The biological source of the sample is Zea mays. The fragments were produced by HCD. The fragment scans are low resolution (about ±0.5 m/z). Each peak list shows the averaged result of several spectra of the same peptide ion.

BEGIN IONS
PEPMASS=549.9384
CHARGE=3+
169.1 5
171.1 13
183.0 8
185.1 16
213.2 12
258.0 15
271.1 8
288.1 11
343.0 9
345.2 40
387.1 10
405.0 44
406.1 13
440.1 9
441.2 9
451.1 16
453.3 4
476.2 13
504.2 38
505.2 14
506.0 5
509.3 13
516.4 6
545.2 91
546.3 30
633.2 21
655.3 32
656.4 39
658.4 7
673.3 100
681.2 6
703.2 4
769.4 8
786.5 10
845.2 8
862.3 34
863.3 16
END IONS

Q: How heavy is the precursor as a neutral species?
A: Using (m/z − 1.00728) × 3, the mass is 1646.793 Da.

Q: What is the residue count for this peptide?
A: 14 residues.

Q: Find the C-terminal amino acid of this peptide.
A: Arginine (R).

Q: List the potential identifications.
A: {"M[+15.9949]QEVENDLQSLGIR": "very high"}

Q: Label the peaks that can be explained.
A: b2-H2O (258.0), y2-NH3 (271.1), y2 (288.1), y3 (345.2), b3-H2O (387.1), b3 (405.0), b3 isotope (406.1), y4-NH3 (441.2), y8 2+ (451.1), a4 (476.2), b4 (504.2), b4 isotope (505.2), y5 (545.2), y5 isotope (546.3), b5 (633.2), y6-H2O (655.3), y6-NH3 (656.4), y6 (673.3), b12 2+ (681.2), y7-NH3 (769.4), y7 (786.5), b7-NH3 (845.2), b7 (862.3), b7 isotope (863.3)